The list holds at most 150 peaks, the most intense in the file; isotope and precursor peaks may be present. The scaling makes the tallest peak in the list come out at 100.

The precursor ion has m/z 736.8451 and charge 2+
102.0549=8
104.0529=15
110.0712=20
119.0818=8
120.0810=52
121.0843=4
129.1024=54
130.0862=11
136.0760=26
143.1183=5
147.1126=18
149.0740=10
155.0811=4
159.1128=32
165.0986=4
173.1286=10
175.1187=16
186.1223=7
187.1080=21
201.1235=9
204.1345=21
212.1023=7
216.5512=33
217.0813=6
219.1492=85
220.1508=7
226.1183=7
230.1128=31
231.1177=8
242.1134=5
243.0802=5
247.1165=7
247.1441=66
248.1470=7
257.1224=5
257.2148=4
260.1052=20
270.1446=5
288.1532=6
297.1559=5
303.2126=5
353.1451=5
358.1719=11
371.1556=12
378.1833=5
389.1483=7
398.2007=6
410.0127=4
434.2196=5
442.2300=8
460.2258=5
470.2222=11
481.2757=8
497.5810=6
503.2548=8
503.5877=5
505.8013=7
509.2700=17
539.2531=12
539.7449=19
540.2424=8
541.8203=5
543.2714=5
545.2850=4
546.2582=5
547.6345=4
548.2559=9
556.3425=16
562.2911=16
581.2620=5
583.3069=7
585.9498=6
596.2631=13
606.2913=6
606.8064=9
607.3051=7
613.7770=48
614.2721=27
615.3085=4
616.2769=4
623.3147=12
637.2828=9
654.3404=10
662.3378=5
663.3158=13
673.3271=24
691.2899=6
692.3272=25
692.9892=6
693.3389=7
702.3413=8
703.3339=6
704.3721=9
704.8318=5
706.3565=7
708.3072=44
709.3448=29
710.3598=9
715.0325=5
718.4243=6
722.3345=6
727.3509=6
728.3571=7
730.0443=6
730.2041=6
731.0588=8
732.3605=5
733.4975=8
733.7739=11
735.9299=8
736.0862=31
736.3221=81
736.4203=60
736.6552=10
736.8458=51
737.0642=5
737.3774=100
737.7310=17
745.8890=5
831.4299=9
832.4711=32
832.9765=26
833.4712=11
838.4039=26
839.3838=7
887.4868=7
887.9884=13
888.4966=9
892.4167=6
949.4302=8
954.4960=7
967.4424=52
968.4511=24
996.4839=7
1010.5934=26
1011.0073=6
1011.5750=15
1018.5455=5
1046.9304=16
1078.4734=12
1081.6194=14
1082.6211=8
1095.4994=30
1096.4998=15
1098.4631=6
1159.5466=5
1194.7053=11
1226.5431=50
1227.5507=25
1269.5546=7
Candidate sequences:
1. FVMQEEFSRDGK: 99%
Modifications: none
Formula: C64H97N17O21S
Bond coverage: 8 of 11
From protein: Protein disulfide-isomerase A3 (Pdia3, P27773)
Position in protein: 336-347
Organism: Mus musculus
Observed mass: 1471.676 Da
Residues whose order the peaks leave open: E6-F7, S8-D10
Ions assigned: [(147.11, "y1"), (204.13, "y2"), (562.29, "y5"), (838.40, "y7"), (967.44, "y8"), (1095.50, "y9"), (548.26, "y9 2+"), (1226.54, "y10"), (613.78, "y10 2+"), (663.32, "y11 2+"), (247.14, "b2"), (378.18, "b3"), (1269.55, "b10"), (129.10, "y1-H2O"), (130.09, "y1-NH3"), (186.12, "y2-H2O"), (187.11, "y2-NH3"), (692.33, "y6-NH3"), (949.43, "y8-H2O"), (1078.47, "y9-NH3"), (539.25, "y9-H2O 2+"), (539.74, "y9-NH3 2+"), (219.15, "a2"), (736.85, "precursor 2+"), (389.15, "int(MQE)"), (102.05, "Imm-E"), (104.05, "Imm-M"), (120.08, "Imm-F"), (121.08, "Imm-F isotope"), (220.15, "a2 isotope"), (248.15, "b2 isotope"), (540.24, "y9-NH3 2+ isotope"), (968.45, "y8 isotope"), (1096.50, "y9 isotope"), (1227.55, "y10 isotope")]

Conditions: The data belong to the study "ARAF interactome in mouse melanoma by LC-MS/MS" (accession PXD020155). Taxon: Mus musculus. Conditions of this sample: strain: NRAS-mutated mouse melanoma cells; material: cultured melanoma cells; medium: HAM F-12 with 10% fetal bovine serum; extract: anti-ARAF immunoprecipitation, on-bead tryptic digest. The enzyme used for digestion was trypsin. The peptide ions were fragmented by HCD; the mass spectrometer was Q Exactive HF-X.